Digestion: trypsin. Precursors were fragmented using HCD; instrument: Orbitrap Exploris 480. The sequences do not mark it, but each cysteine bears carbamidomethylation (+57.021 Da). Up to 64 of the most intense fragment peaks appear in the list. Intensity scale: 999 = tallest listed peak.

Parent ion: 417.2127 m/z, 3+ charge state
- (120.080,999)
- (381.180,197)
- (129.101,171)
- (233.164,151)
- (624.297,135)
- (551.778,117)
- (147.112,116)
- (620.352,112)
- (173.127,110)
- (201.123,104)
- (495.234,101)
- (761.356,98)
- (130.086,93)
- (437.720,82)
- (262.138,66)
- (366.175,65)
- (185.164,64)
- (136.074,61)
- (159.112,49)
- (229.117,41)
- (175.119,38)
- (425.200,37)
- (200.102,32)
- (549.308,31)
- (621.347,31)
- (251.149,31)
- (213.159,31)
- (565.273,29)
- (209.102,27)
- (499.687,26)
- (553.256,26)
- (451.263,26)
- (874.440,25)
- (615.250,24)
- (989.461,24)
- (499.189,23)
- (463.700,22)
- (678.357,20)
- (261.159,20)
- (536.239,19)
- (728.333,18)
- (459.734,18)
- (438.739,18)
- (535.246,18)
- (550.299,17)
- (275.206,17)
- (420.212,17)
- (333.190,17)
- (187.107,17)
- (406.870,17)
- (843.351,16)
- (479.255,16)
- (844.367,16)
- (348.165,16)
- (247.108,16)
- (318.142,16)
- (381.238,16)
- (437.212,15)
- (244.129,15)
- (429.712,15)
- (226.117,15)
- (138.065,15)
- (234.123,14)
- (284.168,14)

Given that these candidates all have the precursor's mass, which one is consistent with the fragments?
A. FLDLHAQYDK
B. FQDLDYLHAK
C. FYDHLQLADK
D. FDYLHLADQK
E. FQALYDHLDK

FLDLHAQYDK, labeled A. Matching b and y ions: 13 for A, 2 for B, 3 for C, 2 for D and 3 for E.

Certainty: 0.99
Assignments: y1 (147.112), y2 (262.138), y3 (425.200), y4 (553.256), y5 (624.297), y6 (761.356), y6 2+ (381.180), y7 (874.440), y7 2+ (437.720), y8 (989.461), y8 2+ (495.234), y9 2+ (551.778), b2 (261.159), y1-H2O (129.101), y1-NH3 (130.086), y2-H2O (244.129), y4-H2O (535.246), y4-NH3 (536.239), a2 (233.164), internal-AQ (200.102), internal-LD-CO (201.123), internal-HA (209.102), internal-LD (229.117), internal-LH (251.149), internal-DLH (366.175), internal-DLHA (437.212), imm(F) (120.080), imm(Y) (136.074)